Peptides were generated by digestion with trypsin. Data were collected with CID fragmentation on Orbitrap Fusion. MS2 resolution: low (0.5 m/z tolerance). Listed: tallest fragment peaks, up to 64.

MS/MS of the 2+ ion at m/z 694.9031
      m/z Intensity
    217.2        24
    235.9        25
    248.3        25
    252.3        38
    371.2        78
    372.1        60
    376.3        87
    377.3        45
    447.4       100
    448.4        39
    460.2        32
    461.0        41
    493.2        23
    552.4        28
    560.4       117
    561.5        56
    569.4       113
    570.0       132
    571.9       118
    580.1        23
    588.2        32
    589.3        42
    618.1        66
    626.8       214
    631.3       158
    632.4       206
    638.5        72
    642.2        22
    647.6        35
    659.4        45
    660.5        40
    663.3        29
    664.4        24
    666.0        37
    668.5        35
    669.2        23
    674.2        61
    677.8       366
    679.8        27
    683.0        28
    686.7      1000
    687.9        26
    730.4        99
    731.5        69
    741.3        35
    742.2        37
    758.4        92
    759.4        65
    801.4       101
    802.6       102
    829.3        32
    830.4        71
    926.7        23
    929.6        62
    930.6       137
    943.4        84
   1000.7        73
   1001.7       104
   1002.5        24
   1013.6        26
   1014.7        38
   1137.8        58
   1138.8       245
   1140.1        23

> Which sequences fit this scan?
HNHAQAVALAK(tmt)
Confidence: high, 99%

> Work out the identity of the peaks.
b2+ (252.3), b3-H2O+ (371.2), y1+ (376.3), y2+ (447.4), y2+ isotope (448.4), b4+ (460.2), y3+ (560.4), y3+ isotope (561.5), y9++ (569.4), b5+ (588.2), y10++ (626.8), y4+ (631.3), b6-NH3+ (642.2), b6+ (659.4), prec-NH3++ (686.7), y5+ (730.4), b7-NH3+ (741.3), b7+ (758.4), y6+ (801.4), b8+ (829.3), y7+ (929.6), y8+ (1000.7), b10+ (1013.6), y9+ (1137.8)